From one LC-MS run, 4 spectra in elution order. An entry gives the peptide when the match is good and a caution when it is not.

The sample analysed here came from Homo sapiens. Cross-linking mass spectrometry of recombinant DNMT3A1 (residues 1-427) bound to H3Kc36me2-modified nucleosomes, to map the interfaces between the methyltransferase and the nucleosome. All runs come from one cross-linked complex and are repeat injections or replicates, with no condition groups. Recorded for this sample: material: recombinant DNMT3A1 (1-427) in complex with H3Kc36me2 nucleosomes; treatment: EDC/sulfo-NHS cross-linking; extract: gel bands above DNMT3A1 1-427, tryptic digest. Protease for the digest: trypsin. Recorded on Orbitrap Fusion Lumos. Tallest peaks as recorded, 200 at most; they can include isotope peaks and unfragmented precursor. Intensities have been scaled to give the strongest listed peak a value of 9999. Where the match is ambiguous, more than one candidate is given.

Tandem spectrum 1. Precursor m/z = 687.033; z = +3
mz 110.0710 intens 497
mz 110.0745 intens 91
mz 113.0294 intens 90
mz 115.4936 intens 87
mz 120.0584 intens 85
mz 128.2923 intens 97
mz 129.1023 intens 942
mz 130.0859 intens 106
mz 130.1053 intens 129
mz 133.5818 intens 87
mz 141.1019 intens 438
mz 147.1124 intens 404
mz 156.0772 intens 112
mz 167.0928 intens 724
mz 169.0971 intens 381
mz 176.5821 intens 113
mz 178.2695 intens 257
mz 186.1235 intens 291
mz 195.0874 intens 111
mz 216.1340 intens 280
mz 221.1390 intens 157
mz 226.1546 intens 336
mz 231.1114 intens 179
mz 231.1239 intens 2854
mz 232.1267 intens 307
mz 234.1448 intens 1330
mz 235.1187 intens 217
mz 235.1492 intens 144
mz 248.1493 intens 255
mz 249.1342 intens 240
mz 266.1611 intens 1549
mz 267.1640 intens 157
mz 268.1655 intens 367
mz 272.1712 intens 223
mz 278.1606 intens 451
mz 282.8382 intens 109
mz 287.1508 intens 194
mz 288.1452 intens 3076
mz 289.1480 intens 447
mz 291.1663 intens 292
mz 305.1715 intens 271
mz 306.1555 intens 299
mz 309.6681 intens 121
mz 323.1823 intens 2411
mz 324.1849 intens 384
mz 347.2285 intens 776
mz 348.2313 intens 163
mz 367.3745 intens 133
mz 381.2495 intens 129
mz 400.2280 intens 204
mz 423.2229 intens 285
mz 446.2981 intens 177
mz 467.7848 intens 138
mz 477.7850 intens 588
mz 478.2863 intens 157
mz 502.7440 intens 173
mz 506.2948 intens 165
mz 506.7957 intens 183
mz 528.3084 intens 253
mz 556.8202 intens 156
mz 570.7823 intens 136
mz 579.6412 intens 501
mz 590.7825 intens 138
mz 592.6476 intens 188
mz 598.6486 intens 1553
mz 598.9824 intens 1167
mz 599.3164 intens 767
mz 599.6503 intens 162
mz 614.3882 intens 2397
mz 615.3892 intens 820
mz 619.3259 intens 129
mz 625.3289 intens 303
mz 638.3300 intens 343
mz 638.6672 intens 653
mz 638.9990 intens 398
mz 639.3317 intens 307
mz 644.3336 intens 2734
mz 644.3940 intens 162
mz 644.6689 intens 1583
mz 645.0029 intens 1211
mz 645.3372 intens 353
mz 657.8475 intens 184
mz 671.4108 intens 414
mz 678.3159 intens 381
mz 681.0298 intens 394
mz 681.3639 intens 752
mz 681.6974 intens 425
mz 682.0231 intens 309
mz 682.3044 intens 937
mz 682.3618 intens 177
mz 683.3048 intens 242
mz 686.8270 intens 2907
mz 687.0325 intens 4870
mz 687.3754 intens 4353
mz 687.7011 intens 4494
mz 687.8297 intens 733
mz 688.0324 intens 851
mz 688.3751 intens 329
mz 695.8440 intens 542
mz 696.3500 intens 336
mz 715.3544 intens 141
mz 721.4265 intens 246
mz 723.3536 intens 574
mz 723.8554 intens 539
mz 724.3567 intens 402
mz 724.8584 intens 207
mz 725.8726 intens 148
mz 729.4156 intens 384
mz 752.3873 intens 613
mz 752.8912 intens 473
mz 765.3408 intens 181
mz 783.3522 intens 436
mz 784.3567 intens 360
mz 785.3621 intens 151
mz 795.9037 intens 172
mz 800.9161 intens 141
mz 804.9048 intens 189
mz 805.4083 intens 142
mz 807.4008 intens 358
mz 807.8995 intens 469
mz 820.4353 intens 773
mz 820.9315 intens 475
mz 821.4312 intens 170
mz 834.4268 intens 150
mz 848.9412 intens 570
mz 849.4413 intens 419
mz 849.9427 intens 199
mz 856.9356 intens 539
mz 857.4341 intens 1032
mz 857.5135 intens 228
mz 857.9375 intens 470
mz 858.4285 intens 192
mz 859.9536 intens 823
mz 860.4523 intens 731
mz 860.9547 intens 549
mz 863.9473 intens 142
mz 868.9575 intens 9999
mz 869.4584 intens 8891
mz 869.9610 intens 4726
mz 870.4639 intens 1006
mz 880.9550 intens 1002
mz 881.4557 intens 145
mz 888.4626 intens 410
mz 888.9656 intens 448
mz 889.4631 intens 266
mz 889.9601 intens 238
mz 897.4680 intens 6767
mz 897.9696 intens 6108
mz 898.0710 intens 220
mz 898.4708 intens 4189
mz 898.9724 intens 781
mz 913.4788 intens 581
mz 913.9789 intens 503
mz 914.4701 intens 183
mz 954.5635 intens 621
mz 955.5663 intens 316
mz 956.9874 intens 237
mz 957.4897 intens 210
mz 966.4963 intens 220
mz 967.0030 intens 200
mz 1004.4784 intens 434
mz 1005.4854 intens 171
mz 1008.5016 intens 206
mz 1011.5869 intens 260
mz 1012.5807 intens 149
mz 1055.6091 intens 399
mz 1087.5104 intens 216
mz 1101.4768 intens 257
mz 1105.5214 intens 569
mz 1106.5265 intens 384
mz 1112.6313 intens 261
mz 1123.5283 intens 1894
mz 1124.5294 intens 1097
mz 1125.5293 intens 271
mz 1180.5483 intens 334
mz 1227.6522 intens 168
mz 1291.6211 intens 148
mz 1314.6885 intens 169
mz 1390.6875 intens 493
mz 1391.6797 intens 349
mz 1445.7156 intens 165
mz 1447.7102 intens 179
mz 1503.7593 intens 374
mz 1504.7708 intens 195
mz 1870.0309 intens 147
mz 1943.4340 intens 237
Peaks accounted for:
* 110.0710 = imm H
* 129.1023 = y(1)-H2O
* 130.0859 = y(1)-NH3
* 130.1053 = y(1)-H2O 13C
* 141.1019 = internal PA-CO
* 147.1124 = y(1)
* 169.0971 = internal PA
* 216.1340 = y(2)-H2O
* 226.1546 = internal PK
* 234.1448 = y(2)
* 235.1187 = internal HP
* 235.1492 = y(2) 13C
* 268.1655 = internal PAV
* 305.1715 = b(2)-H2O
* 306.1555 = b(2)-NH3
* 323.1823 = b(2)
* 324.1849 = b(2) 13C
* 347.2285 = y(3)
* 348.2313 = y(3) 13C
* 381.2495 = internal PAVI
* 423.2229 = internal PPVE
* 446.2981 = y(4)
* 477.7850 = y(9) 2+
* 478.2863 = y(9) 2+ 13C
* 502.7440 = b(9) 2+
* 528.3084 = y(10) 2+
* 579.6412 = y(17) 3+
* 614.3882 = y(6)
* 615.3892 = y(6) 13C
* 625.3289 = y(18) 3+
* 657.8475 = y(13) 2+
* 681.0298 = parent-H2O 3+
* 681.3639 = parent-NH3 3+
* 681.6974 = parent-NH3 3+ 13C
* 687.0325 = parent 3+
* 723.3536 = b(13) 2+
* 723.8554 = b(13) 2+ 13C
* 724.3567 = b(13) 2+ 13C2
* 724.8584 = b(13) 2+ 13C3
* 729.4156 = y(7)
* 807.4008 = b(15) 2+
* 807.8995 = b(15) 2+ 13C
* 820.4353 = y(16) 2+
* 820.9315 = y(16) 2+ 13C
* 821.4312 = y(16) 2+ 13C2
* 856.9356 = b(16) 2+
* 857.4341 = b(16) 2+ 13C
* 857.5135 = y(8)
* 857.9375 = b(16) 2+ 13C2
* 859.9536 = y(17)-H2O 2+
* 860.4523 = y(17)-H2O 2+ 13C
* 860.9547 = y(17)-H2O 2+ 13C2
* 868.9575 = y(17) 2+
* 869.4584 = y(17) 2+ 13C
* 869.9610 = y(17) 2+ 13C2
* 870.4639 = y(17) 2+ 13C3
* 913.4788 = b(17) 2+
* 913.9789 = b(17) 2+ 13C
* 954.5635 = y(9)
* 955.5663 = y(9) 13C
* 956.9874 = b(18) 2+
* 957.4897 = b(18) 2+ 13C
* 1004.4784 = b(9)
* 1005.4854 = b(9) 13C
* 1055.6091 = y(10)
* 1087.5104 = b(10)-H2O
* 1105.5214 = b(10)
* 1106.5265 = b(10) 13C
* 1227.6522 = y(12)
* 1314.6885 = y(13)
* 1445.7156 = b(13)
Ranking:
  K(+57.02)HPPVESGDTPKDPAVISK | 60%
  (+57.02)-KHPPVESGDTPKDPAVISK | 10%
These differ only in where the modification sits.

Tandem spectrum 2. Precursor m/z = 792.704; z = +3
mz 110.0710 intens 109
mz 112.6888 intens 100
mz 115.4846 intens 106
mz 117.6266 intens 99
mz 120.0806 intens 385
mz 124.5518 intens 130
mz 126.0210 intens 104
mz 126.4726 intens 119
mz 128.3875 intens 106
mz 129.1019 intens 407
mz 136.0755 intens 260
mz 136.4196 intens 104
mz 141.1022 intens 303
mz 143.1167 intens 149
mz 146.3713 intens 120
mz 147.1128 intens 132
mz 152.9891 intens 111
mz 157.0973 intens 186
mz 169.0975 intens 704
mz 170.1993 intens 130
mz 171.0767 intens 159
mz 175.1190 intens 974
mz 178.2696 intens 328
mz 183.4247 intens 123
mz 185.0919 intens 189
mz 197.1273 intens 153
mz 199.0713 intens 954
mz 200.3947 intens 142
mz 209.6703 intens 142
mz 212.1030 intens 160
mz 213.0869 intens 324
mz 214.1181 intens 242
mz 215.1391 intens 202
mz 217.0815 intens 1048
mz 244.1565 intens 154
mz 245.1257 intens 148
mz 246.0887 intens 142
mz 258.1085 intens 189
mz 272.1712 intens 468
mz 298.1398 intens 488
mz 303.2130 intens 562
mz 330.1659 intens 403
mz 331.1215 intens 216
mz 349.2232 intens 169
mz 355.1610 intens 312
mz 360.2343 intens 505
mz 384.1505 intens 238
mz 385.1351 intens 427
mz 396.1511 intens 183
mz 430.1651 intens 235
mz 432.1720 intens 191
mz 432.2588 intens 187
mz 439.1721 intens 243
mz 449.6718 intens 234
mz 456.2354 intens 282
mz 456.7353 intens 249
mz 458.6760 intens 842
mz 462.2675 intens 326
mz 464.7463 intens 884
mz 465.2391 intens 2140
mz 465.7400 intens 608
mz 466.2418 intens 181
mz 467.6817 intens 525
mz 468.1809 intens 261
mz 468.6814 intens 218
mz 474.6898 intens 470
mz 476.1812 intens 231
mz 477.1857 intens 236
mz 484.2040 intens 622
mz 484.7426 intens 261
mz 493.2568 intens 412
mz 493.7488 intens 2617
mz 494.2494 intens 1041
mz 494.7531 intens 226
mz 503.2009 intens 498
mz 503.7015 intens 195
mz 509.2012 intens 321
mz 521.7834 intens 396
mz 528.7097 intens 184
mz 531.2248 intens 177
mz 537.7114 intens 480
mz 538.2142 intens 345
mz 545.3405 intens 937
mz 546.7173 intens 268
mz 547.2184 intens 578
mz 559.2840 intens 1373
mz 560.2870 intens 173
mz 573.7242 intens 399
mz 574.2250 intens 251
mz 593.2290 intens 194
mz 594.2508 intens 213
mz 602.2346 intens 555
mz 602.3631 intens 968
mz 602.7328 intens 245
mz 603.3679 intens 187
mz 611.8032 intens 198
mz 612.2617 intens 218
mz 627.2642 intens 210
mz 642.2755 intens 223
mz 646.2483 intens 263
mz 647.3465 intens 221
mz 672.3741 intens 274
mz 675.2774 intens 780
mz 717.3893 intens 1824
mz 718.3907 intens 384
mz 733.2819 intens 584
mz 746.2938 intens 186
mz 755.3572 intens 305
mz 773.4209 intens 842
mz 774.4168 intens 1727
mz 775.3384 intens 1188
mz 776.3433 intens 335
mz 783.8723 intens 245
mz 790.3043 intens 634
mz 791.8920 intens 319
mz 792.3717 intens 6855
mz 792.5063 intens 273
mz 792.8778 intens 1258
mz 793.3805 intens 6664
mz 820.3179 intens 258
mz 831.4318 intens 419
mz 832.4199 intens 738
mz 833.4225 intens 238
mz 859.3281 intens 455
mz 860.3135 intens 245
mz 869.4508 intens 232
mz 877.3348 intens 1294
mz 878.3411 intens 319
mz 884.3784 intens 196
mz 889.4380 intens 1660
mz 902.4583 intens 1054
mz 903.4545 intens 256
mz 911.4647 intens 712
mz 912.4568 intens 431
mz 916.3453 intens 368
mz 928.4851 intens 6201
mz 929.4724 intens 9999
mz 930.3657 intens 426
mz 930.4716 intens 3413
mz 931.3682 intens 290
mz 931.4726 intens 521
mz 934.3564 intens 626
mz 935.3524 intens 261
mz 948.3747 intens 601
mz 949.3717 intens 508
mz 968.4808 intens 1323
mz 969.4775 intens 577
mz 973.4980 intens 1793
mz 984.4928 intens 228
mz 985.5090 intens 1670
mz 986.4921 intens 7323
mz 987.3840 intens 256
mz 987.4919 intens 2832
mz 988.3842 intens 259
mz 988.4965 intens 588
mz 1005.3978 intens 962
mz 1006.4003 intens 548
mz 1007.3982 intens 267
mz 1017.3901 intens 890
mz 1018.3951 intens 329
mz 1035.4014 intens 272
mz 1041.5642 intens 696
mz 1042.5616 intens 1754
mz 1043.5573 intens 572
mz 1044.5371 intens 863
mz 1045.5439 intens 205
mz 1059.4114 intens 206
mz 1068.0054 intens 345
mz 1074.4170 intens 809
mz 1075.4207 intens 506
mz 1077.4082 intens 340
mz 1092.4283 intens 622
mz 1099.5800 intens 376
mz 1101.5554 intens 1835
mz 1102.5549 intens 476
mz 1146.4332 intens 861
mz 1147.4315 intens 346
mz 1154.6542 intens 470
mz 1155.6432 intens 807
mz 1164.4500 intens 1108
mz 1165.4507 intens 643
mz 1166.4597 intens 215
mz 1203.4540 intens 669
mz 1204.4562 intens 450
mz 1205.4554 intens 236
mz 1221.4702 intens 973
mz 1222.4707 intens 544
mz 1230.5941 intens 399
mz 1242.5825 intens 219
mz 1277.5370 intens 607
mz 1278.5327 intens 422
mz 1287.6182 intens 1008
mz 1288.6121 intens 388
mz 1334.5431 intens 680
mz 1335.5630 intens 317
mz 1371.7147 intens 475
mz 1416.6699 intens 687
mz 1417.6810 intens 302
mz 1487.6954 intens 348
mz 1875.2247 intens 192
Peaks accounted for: no ion series assigned
Ranking: no peptide assigned

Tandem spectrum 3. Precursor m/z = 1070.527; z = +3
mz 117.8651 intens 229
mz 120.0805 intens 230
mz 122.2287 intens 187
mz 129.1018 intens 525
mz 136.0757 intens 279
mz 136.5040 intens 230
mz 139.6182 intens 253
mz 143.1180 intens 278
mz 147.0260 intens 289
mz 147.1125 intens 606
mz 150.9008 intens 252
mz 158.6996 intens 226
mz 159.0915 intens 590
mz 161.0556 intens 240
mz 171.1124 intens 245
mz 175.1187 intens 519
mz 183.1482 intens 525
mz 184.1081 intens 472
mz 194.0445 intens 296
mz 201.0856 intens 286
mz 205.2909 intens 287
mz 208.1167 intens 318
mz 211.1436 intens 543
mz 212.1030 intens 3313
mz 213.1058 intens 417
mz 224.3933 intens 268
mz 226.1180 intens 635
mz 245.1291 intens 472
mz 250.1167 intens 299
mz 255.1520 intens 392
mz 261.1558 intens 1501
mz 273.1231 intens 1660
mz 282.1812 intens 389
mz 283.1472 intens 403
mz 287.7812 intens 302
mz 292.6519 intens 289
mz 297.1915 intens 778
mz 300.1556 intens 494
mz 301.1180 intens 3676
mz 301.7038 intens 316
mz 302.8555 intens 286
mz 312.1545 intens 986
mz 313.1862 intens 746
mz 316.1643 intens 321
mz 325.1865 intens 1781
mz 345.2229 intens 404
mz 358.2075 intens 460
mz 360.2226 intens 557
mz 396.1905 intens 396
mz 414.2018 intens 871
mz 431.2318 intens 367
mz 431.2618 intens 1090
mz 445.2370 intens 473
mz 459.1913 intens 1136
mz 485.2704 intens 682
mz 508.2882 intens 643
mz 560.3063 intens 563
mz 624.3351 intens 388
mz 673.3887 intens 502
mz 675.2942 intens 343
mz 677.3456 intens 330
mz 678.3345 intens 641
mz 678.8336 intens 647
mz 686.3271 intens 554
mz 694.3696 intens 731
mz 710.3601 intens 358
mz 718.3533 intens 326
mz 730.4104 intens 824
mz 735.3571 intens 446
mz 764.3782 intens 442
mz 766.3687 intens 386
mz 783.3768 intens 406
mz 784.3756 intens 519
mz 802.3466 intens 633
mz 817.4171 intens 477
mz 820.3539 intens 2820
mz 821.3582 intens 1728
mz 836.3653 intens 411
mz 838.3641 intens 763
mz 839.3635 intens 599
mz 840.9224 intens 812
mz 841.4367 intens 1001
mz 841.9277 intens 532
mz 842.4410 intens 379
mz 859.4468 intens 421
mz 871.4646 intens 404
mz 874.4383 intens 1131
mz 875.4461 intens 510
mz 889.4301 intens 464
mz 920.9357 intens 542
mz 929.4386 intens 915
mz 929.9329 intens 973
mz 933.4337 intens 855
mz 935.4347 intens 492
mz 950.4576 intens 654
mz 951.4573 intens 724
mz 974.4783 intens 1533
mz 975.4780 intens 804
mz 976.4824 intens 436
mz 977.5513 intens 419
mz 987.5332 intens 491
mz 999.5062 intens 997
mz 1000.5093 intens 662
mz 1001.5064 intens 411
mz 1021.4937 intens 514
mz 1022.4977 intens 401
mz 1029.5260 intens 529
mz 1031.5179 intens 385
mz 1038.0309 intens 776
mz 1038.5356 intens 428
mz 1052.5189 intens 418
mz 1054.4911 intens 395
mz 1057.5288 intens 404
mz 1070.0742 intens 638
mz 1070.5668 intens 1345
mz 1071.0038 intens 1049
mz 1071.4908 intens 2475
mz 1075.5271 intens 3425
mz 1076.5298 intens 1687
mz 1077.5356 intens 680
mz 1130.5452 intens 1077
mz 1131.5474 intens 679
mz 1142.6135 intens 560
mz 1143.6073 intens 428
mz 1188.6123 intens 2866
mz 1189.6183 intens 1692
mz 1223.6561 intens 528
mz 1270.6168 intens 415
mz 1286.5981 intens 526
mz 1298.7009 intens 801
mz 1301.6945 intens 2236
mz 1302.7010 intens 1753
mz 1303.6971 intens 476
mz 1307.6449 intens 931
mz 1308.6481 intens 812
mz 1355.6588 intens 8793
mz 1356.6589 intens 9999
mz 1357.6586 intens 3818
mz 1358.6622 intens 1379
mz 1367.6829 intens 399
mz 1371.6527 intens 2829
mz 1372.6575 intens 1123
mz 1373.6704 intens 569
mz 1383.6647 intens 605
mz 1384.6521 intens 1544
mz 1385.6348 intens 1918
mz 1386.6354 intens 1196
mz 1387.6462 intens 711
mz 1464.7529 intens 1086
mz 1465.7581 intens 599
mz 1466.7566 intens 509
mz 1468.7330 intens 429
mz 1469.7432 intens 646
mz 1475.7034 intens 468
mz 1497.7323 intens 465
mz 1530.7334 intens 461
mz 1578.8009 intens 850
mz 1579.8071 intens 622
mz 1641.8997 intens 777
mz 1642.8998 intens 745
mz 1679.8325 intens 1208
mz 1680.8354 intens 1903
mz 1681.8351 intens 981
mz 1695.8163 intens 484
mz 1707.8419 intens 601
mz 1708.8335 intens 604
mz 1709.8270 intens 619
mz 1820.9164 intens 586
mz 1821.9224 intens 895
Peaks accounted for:
* 120.0805 = imm F
* 136.0757 = imm Y
* 159.0915 = imm W
* 175.1187 = y(1)
* 183.1482 = a(2)
* 211.1436 = b(2)
* 282.1812 = b(3)
* 345.2229 = y(3)
* 508.2882 = y(4)
* 677.3456 = y(5)-NH3
* 678.3345 = y(11) 2+
* 678.8336 = y(11) 2+ 13C
* 694.3696 = y(5)
* 783.3768 = y(13)-NH3 2+
* 841.4367 = y(6)
* 842.4410 = y(6) 13C
* 999.5062 = y(8)
* 1000.5093 = y(8) 13C
* 1001.5064 = y(8) 13C2
* 1031.5179 = b(19)-H2O 2+
* 1130.5452 = y(9)
* 1131.5474 = y(9) 13C
* 1286.5981 = b(12)
* 1355.6588 = y(11)
* 1356.6589 = y(11) 13C
* 1357.6586 = y(11) 13C2
* 1358.6622 = y(11) 13C3
* 1468.7330 = y(12)
* 1469.7432 = y(12) 13C
* 1530.7334 = b(14)
* 1679.8325 = y(14)
* 1680.8354 = y(14) 13C
* 1681.8351 = y(14) 13C2
Ranking:
  (+26.02)-IAATM(+15.99)ENAQKGEIMPNIPQMSAFWYAVR | 20%
  (+26.02)-IAATMENAQKGEIM(+15.99)PNIPQMSAFWYAVR | 15%
These differ only in where the modification sits.

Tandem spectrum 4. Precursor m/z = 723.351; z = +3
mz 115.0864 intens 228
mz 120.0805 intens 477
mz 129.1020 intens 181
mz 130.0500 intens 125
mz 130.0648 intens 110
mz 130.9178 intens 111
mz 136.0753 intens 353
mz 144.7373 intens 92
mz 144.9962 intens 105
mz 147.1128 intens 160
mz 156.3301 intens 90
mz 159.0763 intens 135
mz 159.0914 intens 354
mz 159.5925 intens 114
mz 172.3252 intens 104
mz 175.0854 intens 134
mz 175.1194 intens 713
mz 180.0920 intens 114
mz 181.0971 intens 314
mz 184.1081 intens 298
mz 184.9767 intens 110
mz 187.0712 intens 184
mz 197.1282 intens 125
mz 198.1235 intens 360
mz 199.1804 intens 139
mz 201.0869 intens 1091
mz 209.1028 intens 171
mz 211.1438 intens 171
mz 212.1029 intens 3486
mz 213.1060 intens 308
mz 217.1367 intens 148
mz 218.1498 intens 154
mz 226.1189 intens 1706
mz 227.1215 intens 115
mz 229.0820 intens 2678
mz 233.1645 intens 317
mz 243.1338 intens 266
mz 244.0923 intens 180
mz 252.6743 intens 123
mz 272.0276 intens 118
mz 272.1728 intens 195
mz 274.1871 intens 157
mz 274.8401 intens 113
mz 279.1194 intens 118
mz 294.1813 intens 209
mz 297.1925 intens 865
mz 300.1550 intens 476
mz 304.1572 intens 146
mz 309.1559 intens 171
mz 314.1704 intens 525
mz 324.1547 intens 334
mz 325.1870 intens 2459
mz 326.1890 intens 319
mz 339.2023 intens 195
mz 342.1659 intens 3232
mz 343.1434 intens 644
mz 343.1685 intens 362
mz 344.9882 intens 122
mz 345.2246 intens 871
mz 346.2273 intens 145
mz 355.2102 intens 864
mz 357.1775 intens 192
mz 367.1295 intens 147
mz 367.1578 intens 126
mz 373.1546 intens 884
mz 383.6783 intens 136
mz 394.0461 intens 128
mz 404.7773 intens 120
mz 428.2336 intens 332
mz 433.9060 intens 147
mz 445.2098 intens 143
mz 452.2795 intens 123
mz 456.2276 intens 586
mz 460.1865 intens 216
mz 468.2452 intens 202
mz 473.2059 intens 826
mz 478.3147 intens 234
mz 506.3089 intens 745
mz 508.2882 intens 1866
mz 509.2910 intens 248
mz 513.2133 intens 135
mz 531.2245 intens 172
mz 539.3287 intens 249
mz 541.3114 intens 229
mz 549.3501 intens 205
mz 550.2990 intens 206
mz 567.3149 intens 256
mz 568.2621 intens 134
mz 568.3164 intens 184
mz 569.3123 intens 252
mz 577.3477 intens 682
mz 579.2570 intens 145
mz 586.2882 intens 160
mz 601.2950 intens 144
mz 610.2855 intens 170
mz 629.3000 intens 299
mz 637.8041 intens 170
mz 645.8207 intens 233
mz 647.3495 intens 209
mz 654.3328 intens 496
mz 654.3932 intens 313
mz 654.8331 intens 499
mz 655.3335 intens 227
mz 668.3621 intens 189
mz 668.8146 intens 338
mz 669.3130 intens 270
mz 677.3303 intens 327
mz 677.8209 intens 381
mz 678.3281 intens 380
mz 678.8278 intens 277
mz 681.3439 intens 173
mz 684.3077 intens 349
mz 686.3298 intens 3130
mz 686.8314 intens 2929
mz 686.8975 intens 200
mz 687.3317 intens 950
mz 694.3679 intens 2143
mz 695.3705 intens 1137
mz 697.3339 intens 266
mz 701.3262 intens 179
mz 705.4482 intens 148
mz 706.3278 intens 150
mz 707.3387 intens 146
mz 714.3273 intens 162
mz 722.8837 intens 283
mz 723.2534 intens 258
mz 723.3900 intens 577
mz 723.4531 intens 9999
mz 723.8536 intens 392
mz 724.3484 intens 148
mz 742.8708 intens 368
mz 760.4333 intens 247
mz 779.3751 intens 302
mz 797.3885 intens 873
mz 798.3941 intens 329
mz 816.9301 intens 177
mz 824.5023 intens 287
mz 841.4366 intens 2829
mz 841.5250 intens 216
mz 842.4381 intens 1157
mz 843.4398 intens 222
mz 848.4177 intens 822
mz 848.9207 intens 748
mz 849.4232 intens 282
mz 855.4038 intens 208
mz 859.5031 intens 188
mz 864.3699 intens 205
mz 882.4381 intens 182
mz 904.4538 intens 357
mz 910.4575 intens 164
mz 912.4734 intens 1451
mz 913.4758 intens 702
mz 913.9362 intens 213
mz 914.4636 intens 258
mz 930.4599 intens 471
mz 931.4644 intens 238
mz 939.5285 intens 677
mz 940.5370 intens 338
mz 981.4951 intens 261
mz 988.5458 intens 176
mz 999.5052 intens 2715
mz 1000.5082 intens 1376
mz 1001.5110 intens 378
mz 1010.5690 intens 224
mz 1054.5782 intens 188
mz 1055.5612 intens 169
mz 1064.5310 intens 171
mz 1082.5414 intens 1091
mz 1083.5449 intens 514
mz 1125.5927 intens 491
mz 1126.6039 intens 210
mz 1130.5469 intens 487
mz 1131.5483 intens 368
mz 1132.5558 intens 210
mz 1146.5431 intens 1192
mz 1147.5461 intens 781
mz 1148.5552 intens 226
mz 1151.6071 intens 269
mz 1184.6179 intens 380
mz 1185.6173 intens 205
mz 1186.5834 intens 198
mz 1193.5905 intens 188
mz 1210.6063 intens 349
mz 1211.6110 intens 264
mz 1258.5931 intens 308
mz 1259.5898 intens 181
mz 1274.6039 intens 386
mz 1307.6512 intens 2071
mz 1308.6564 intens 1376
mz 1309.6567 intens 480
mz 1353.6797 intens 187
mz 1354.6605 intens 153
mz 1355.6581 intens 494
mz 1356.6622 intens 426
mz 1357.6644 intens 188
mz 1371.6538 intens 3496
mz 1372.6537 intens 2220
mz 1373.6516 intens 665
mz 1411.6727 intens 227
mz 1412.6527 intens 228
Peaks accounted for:
* 120.0805 = imm F
* 136.0753 = imm Y
* 159.0763 = internal SA
* 159.0914 = imm W
* 175.1194 = y(1)
* 184.1081 = internal PN-CO
* 198.1235 = internal PQ-CO
* 201.0869 = a(2)
* 211.1438 = internal IP
* 212.1029 = internal PN
* 213.1060 = internal PN 13C
* 226.1189 = internal PQ
* 227.1215 = internal PQ 13C
* 229.0820 = b(2)
* 243.1338 = internal EI
* 274.1871 = y(2)
* 314.1704 = a(3)
* 324.1547 = b(3)-H2O
* 325.1870 = internal PNI
* 326.1890 = internal PNI 13C
* 339.2023 = internal IPQ
* 342.1659 = b(3)
* 343.1434 = internal MPN
* 343.1685 = b(3) 13C
* 345.2246 = y(3)
* 346.2273 = y(3) 13C
* 373.1546 = internal PQM(+15.99)
* 445.2098 = a(4)
* 456.2276 = internal IMPN
* 460.1865 = internal PQM(+15.99)S
* 473.2059 = b(4)
* 508.2882 = y(4)
* 509.2910 = y(4) 13C
* 531.2245 = internal PQM(+15.99)SA
* 550.2990 = internal PNIPQ
* 637.8041 = y(10) 2+
* 654.3328 = y(11)-CH4SO 2+
* 654.8331 = y(11)-CH4SO 2+ 13C
* 655.3335 = y(11)-CH4SO 2+ 13C2
* 677.8209 = y(11)-NH3 2+
* 678.3281 = y(11)-NH3 2+ 13C
* 678.8278 = y(11)-NH3 2+ 13C2
* 684.3077 = b(6)
* 686.3298 = y(11) 2+
* 686.8314 = y(11) 2+ 13C
* 687.3317 = y(11) 2+ 13C2
* 694.3679 = y(5)
* 695.3705 = y(5) 13C
* 697.3339 = internal PNIPQM(+15.99)
* 742.8708 = y(12) 2+
* 779.3751 = b(7)-H2O
* 797.3885 = b(7)
* 798.3941 = b(7) 13C
* 841.4366 = y(6)
* 842.4381 = y(6) 13C
* 843.4398 = y(6) 13C2
* 848.4177 = y(14) 2+
* 848.9207 = y(14) 2+ 13C
* 849.4232 = y(14) 2+ 13C2
* 912.4734 = y(7)
* 913.4758 = y(7) 13C
* 913.9362 = y(15) 2+
* 981.4951 = y(8)-H2O
* 999.5052 = y(8)
* 1000.5082 = y(8) 13C
* 1001.5110 = y(8) 13C2
* 1082.5414 = y(9)-CH4SO
* 1083.5449 = y(9)-CH4SO 13C
* 1146.5431 = y(9)
* 1147.5461 = y(9) 13C
* 1148.5552 = y(9) 13C2
* 1210.6063 = y(10)-CH4SO
* 1211.6110 = y(10)-CH4SO 13C
* 1274.6039 = y(10)
* 1307.6512 = y(11)-CH4SO
* 1308.6564 = y(11)-CH4SO 13C
* 1309.6567 = y(11)-CH4SO 13C2
* 1371.6538 = y(11)
* 1372.6537 = y(11) 13C
* 1373.6516 = y(11) 13C2
Ranking:
  (+42.01)-GEIMPNIPQM(+15.99)SAFWYAVR | 75%